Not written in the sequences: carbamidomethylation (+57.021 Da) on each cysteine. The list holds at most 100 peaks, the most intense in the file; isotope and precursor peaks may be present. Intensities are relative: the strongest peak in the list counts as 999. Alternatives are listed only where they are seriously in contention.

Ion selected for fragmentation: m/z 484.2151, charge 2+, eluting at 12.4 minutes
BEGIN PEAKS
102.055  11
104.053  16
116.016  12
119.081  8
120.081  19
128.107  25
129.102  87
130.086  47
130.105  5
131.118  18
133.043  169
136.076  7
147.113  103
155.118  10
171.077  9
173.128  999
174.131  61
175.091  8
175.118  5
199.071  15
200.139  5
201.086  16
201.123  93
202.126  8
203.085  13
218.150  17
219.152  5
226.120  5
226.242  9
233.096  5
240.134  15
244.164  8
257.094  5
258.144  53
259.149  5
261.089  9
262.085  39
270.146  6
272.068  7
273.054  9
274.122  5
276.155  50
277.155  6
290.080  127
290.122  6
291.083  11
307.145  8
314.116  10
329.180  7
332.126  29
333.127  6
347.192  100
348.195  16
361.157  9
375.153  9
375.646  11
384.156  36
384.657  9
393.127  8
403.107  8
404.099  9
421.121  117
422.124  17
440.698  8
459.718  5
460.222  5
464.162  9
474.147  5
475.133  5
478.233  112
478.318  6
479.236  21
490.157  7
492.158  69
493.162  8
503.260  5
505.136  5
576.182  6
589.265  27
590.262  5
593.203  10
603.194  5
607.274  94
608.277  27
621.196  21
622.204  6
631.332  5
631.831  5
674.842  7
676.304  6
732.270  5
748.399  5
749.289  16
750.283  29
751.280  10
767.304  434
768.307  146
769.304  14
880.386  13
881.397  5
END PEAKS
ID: SLCEMAEK
Confidence: high, 99%
Formula: C38H66N10O15S2
Mass error: +0.6 ppm
Order not shown by the fragments: none
Interpreted peaks:
immonium E	102.055
immonium M	104.053
y1-18	129.102
y1-17	130.086
y1-18 iso1	130.105
immonium C(cam)	133.043
y1	147.113
a2	173.128
a2 iso1	174.131
MA-28 internal	175.091
AE internal	201.086
b2	201.123
b2 iso1	202.126
MA internal	203.085
EM-28 internal	233.096
y2-18	258.144
y2-18 iso1	259.149
EM internal	261.089
CE-28 internal	262.085
CE-18 internal	272.068
LC internal	274.122
y2	276.155
CE internal	290.080
CE internal iso1	291.083
EMA-18 internal	314.116
y3-18	329.180
EMA internal	332.126
EMA internal iso1	333.127
y3	347.192
y3 iso1	348.195
b3	361.157
y6-18^2+	375.153
y6-17^2+	375.646
y6^2+	384.156
y6^2+ iso1	384.657
CEM-18 internal	403.107
CEM internal	421.121
CEM internal iso1	422.124
y7^2+	440.698
y4-18	460.222
y4	478.233
y4 iso1	479.236
CEMA internal	492.158
CEMA internal iso1	493.162
y5-18	589.265
y5	607.274
y5 iso1	608.277
y6-18	749.289
y6-17	750.283
y6-17 iso1	751.280
y6	767.304
y6 iso1	768.307
y6 iso2	769.304
y7	880.386
y7 iso1	881.397

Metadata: Digestion protease: trypsin. Recorded on Orbitrap Exploris 480.